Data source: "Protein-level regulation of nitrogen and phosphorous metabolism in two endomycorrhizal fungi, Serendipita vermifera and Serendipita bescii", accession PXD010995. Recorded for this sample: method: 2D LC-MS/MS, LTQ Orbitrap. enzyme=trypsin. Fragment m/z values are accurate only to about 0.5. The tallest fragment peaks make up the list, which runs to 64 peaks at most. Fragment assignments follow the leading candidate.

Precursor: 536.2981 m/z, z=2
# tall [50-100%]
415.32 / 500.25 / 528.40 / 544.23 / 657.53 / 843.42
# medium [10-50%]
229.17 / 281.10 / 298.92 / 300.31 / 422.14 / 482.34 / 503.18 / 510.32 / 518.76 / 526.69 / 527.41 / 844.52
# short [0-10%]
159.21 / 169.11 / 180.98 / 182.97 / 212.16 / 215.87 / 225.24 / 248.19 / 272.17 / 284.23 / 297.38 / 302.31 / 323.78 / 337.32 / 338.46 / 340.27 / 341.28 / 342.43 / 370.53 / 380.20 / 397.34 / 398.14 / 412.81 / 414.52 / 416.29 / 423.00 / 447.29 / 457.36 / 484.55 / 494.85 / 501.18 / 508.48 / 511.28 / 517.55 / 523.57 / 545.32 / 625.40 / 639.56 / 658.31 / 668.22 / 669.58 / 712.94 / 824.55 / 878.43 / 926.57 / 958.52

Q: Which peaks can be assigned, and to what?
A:
248.19	y2 +TK
447.29	y4 +AQ
544.23	y5 +P
657.53	y6 +L
843.42	y7 +W
422.14	y7²⁺
958.52	y8 +D
229.17	b2 +ID
415.32	b3 +W
528.40	b4 +L
625.40	b5 +P
824.55	b7 +AQ
639.56	y6-H2O
397.34	b3-H2O
510.32	b4-H2O
527.41	precursor-H2O²⁺
159.21	W immonium
416.29	b3 M+1
511.28	b4-H2O M+1
545.32	y5 M+1
844.52	y7 M+1

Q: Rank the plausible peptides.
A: IDWLPAQTK
Chance of being right: 99%

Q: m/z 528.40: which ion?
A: m/z 528.40 represents b4, namely the first 4 residues (IDWL), charge 1+.